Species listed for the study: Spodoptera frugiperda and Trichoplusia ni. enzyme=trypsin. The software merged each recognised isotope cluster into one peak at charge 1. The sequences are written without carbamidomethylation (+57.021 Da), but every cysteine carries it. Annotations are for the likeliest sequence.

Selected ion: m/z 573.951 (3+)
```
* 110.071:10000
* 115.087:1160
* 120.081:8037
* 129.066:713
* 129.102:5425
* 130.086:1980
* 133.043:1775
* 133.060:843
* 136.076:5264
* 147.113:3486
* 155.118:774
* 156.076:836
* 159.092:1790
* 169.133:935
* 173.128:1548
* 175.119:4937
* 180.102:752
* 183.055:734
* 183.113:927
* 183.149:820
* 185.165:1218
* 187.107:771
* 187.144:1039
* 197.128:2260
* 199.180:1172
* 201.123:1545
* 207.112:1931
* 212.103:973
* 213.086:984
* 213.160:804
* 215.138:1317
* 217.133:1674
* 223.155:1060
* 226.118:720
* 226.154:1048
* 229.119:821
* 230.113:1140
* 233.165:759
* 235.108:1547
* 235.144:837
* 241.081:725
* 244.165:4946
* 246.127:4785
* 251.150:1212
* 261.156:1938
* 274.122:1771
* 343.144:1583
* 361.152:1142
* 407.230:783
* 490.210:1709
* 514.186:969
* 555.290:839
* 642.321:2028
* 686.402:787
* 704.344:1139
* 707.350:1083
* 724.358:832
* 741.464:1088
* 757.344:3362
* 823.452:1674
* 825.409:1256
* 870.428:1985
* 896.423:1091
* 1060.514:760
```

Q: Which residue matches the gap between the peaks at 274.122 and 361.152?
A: Gap: 87.030 | Match: serine (S) | Residue mass: 87.032

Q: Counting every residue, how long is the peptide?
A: 15 residues.

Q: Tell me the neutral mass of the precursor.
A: Mass (neutral) 1718.831 Da, computed as (m/z − 1.00728) × 3.

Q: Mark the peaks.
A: y1 +K 147.11; y2 +P 244.17; y5 +SSH 555.29; y6 +S 642.32; y7 +D 757.34; y8 +L 870.43; b2 +CL 274.12; b3 +S 361.15; y1-H2O 129.10; y1-NH3 130.09; y2-H2O 226.15; y4-NH3 2+ 226.12; b3-H2O 343.14; b4-H2O 490.21; b6-H2O 704.34; b9-H2O 1060.51; a1 133.04; a2 246.13; int. LS-CO 173.13; int. LS-H2O 183.11; int. LT-CO 187.14; int. LT-H2O 197.13; int. LS 201.12; int. SF-CO 207.11; int. TQ-H2O 212.10; int. LT 215.14; int. LD 229.12; int. TQ 230.11; int. SF 235.11; imm. H 110.07; imm. F 120.08

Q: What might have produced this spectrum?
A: CLSFLTQLDSSSHPK
Assignment confidence: high, 99%

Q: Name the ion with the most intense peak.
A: The identity of the m/z 110.071 peak is imm. H: the immonium ion of histidine.

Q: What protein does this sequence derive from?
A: Midasin (LOC118265815, A0A9R0DP61, Spodoptera frugiperda), residues 957 to 971; number of other genes with the same peptide: 2.